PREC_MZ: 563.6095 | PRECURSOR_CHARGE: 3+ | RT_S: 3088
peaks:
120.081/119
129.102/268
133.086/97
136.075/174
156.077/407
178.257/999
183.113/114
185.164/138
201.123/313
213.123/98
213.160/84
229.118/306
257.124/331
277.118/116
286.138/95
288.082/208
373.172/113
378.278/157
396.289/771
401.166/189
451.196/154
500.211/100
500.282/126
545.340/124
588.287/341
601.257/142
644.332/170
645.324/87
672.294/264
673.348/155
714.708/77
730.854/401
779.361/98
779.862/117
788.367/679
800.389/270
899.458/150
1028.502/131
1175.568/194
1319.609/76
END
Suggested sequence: IDDGIFEVKATAGDTH
Confidence: 0.99
Could also be: none
Formula: C73H113N19O27 | Precursor error: +0.8 ppm | Intensity explained: 57% | Cleavages seen: 12 of 15 | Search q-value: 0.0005
Fragment annotation: 788.367 y15(2+), 156.077 y1, 730.854 y14(2+), 588.287 y11(2+), 257.124 y2, 201.123 a2, 229.118 b2, 800.389 y8, 672.294 y7, 288.082 internal DDG, 1175.568 y11, 401.166 b4, 899.458 y9, 601.257 y6, 1028.502 y10, 120.081 immonium F, 779.862 y15-H2O(2+) isotope, 277.118 internal FE, 373.172 a4, 500.211 y5, 779.361 y15-H2O(2+), 286.138 internal DGI

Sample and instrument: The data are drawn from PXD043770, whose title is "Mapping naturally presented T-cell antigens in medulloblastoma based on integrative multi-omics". In terms of species, the sample is from Homo sapiens. Sample details: material: brain tumor tissue; clinical group: medulloblastoma; extract: HLA class II immunoprecipitation (Tü39 and L243). Digestion: none; peptides measured without protease treatment. Acquisition details: instrument Orbitrap Fusion Lumos, fragmentation HCD.